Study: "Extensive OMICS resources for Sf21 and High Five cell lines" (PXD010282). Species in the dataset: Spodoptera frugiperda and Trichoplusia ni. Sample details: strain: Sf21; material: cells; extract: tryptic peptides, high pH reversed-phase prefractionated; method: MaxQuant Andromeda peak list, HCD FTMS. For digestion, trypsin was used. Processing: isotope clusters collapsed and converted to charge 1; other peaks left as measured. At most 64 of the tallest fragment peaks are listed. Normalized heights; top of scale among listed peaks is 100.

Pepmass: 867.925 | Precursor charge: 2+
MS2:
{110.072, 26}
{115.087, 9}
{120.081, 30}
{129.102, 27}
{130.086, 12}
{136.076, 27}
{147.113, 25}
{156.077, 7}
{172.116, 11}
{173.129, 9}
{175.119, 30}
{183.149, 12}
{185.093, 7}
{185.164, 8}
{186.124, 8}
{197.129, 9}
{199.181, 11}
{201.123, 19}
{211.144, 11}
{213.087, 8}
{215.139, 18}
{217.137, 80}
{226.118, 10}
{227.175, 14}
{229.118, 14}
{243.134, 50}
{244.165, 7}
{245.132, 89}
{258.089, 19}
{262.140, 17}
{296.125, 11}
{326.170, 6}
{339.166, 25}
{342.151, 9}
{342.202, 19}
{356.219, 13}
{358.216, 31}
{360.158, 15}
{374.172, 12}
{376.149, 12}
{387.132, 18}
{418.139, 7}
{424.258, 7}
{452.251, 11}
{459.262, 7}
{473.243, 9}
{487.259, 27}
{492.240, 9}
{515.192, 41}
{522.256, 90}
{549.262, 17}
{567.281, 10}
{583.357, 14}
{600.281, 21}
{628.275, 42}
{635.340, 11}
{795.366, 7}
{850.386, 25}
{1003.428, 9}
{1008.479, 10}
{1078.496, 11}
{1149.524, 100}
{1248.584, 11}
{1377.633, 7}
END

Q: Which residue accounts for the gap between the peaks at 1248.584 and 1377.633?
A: gap=129.049; residue=glutamate (E); residue mass=129.043

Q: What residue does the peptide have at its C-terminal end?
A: Lysine, i.e. K.

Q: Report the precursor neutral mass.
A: Subtract 1.00728 from the m/z and multiply the result by 2: 1733.835 Da.

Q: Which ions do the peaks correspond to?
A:
147.113  y1 +K
262.140  y2 +D
522.256  y4 +PY
635.340  y5 +L
1149.524  y9
1248.584  y10 +V
1377.633  y11 +E
245.132  b2 +ML
358.216  b3 +I
487.259  b4 +E
129.102  y1-H2O
130.086  y1-NH3
217.137  a2
459.262  a4
183.149  internal LP-CO
197.129  internal VP
199.181  internal LI-CO
201.123  internal EV-CO
211.144  internal LP
215.139  internal IE-CO
227.175  internal LI
229.118  internal EV
243.134  internal IE
258.089  internal PC(cam)
326.170  internal EVP
342.202  internal IEV
356.219  internal LIE
376.149  internal PYD
387.132  internal PC(cam)E
418.139  internal C(cam)EQ
515.192  internal PC(cam)EQ
628.275  internal PC(cam)EQL
136.076  immonium Y

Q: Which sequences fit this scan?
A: MLIEVPC(cam)EQLPYDK
Match confidence: confident, 99%

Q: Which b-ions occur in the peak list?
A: b2, b3 and b4.

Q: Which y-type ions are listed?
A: y1, y2, y4, y5, y9, y10 and y11.

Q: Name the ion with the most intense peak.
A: The peak at m/z 1149.524 is assigned to y9, which represents the last 9 residues (PCEQLPYDK), charge 1+.